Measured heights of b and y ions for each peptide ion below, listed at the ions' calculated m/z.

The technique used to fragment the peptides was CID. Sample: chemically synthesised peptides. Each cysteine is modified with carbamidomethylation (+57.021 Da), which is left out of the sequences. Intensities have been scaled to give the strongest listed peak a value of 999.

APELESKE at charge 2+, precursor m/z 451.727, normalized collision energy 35
m_z:148.060, height:110, ion:y1+;
m_z:169.097, height:90, ion:b2+;
m_z:276.155, height:30, ion:y2+;
m_z:298.140, height:120, ion:b3+;
m_z:303.161, height:30, ion:y5++;
m_z:363.187, height:160, ion:y3+;
m_z:367.682, height:40, ion:y6++;
m_z:378.200, height:30, ion:b7++;
m_z:411.224, height:130, ion:b4+;
m_z:416.208, height:999, ion:y7++;
m_z:492.230, height:150, ion:y4+;
m_z:540.266, height:100, ion:b5+;
m_z:605.314, height:150, ion:y5+;
m_z:627.298, height:40, ion:b6+;
m_z:734.357, height:280, ion:y6+;
m_z:755.393, height:170, ion:b7+;
m_z:831.409, height:20, ion:y7+

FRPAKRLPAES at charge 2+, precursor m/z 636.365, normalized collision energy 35
m_z:235.092, height:10, ion:y2+;
m_z:304.177, height:310, ion:b2+;
m_z:378.735, height:70, ion:b6++;
m_z:403.182, height:30, ion:y4+;
m_z:435.277, height:40, ion:b7++;
m_z:436.253, height:10, ion:y8++;
m_z:472.267, height:40, ion:b4+;
m_z:483.803, height:10, ion:b8++;
m_z:484.780, height:110, ion:y9++;
m_z:516.266, height:60, ion:y5+;
m_z:519.322, height:120, ion:b9++;
m_z:562.830, height:80, ion:y10++;
m_z:583.843, height:609, ion:b10++;
m_z:600.362, height:50, ion:b5+;
m_z:672.367, height:20, ion:y6+;
m_z:756.463, height:50, ion:b6+;
m_z:800.462, height:40, ion:y7+;
m_z:869.547, height:40, ion:b7+;
m_z:871.500, height:20, ion:y8+;
m_z:968.552, height:999, ion:y9+

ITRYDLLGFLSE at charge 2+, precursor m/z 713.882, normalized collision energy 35
m_z:235.092, height:230, ion:y2+;
m_z:348.177, height:230, ion:y3+;
m_z:371.240, height:50, ion:b3+;
m_z:438.253, height:10, ion:b7++;
m_z:466.764, height:30, ion:b8++;
m_z:495.245, height:130, ion:y4+;
m_z:534.303, height:110, ion:b4+;
m_z:540.298, height:180, ion:b9++;
m_z:552.266, height:340, ion:y5+;
m_z:596.840, height:210, ion:b10++;
m_z:640.356, height:669, ion:b11++;
m_z:649.330, height:140, ion:b5+;
m_z:657.340, height:30, ion:y11++;
m_z:665.350, height:210, ion:y6+;
m_z:762.414, height:300, ion:b6+;
m_z:778.435, height:80, ion:y7+;
m_z:875.499, height:939, ion:b7+;
m_z:893.461, height:20, ion:y8+;
m_z:932.520, height:240, ion:b8+;
m_z:1056.525, height:50, ion:y9+;
m_z:1079.588, height:999, ion:b9+;
m_z:1192.672, height:779, ion:b10+;
m_z:1212.626, height:30, ion:y10+;
m_z:1279.704, height:80, ion:b11+